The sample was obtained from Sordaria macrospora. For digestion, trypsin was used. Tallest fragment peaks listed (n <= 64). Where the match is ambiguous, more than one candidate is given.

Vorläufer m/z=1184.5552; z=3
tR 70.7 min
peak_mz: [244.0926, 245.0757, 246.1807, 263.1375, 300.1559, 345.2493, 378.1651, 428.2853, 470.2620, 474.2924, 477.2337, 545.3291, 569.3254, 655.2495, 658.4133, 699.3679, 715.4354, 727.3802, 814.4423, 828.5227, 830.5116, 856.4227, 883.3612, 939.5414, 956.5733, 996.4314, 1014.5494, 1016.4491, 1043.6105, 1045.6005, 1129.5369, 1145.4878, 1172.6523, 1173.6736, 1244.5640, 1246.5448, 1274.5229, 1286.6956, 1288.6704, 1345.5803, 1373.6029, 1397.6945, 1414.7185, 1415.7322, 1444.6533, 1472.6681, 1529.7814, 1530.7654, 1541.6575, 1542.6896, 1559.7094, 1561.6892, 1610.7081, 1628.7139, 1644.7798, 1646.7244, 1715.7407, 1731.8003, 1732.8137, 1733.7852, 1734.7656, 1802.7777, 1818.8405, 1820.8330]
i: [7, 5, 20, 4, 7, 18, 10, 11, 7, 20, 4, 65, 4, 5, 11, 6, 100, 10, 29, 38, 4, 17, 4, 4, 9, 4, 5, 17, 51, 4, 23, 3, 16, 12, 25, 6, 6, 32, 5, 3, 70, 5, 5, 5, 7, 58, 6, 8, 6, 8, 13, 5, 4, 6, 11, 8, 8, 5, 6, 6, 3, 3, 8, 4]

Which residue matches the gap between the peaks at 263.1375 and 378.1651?
The spacing of 115.0276 matches aspartate (D), whose residue mass is 115.0269.

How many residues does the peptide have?
32 residues.

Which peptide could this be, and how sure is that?
VYDVIHEC[+57.0215]IDEVSSSSSDDQNESQIGIAEVVK, almost certain

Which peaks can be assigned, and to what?
244.0926: int DQ | 245.0757: int DE | 246.1807: y2 | 263.1375: b2 | 300.1559: int AEV | 345.2493: y3 | 378.1651: b3 | 474.2924: y4 | 477.2337: b4 | 545.3291: y5 | 658.4133: y6 | 699.3679: y13-NH3++ | 715.4354: y7 | 727.3802: b6 | 828.5227: y8 | 856.4227: b7 | 939.5414: y9-NH3 | 956.5733: y9 | 1016.4491: b8 | 1043.6105: y10 | 1129.5369: b9 | 1172.6523: y11 | 1244.5640: b10 | 1286.6956: y12 | 1373.6029: b11 | 1472.6681: b12 | 1529.7814: y14 | 1559.7094: b13 | 1628.7139: b14-H2O | 1646.7244: b14 | 1715.7407: b15-H2O | 1733.7852: b15 | 1802.7777: b16-H2O

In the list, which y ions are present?
y2, y3, y4, y5, y6, y7, y8, y9, y10, y11, y12 and y14.

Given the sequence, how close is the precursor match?
The calculated m/z is 1184.5492, so the error is +5.1 ppm.

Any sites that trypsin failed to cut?
Zero missed sites.